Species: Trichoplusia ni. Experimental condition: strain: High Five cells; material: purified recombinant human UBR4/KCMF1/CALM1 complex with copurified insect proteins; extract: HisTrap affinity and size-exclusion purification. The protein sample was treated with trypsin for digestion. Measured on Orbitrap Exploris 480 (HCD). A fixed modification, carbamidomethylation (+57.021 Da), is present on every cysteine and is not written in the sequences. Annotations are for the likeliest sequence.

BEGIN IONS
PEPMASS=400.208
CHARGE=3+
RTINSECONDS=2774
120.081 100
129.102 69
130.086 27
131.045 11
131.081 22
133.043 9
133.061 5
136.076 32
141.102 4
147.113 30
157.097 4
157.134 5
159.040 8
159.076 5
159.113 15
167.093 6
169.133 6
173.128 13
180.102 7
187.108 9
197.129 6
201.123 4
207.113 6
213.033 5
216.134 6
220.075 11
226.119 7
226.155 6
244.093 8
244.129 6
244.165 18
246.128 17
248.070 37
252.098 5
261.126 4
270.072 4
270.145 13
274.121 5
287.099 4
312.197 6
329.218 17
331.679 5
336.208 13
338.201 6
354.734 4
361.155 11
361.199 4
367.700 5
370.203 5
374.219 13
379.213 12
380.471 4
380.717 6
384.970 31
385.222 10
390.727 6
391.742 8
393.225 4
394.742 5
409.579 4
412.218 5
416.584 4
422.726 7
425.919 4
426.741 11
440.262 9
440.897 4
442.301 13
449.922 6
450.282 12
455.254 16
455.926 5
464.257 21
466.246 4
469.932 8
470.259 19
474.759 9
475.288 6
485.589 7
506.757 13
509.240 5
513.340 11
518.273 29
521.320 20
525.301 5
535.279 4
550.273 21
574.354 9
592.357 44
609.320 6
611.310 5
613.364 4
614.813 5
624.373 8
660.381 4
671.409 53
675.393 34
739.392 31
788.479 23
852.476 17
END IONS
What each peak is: 120.081 -> immonium F, 129.102 -> y1-H2O, 130.086 -> y1-NH3, 133.043 -> immonium C(cam), 147.113 -> y1, 159.113 -> a2, 187.108 -> b2, 338.201 -> y6-CH4SO++, 361.155 -> internal-SCL, 370.203 -> y6++, 394.742 -> y7-CH4SO++, 426.741 -> y7++, 450.282 -> y3, 474.759 -> y8-CH4SO++, 506.757 -> y8++, 518.273 -> y9-CH4SO++, 521.320 -> y4, 550.273 -> y9++, 592.357 -> y5, 675.393 -> y6-CH4SO, 739.392 -> y6, 788.479 -> y7-CH4SO, 852.476 -> y7
Hits:
1. VSCLM(ox)AAFRK (confidence 99%)
Mods: oxidation on M5; Molecular formula: C51H87N15O14S2; Matched intensity: 44%; Bond coverage: 8 of 9; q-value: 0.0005; From protein: Ankyrin repeat domain-containing protein 17 isoform X1 (LOC113496677, A0A7E5VUF2); Location: 1562-1571; Observed mass: 1197.602 Da; Order not shown by the fragments: F8-R9